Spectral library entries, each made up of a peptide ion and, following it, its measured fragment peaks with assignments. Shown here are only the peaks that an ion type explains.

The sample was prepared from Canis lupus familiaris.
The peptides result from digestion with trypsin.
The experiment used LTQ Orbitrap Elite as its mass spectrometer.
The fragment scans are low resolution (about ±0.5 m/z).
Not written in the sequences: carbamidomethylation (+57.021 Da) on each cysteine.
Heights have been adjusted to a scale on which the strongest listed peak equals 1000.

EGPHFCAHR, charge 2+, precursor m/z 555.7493
```text
403.24,24 b4-18
414.37,24 y6^2
462.78,39 y7^2
491.27,93 y8^2
543.25,65 y4
544.14,13 y4 M+1
546.69,1000 precursor-18^2
690.34,58 y5
918.44,23 b8-18
```
Chance of being right: 0.99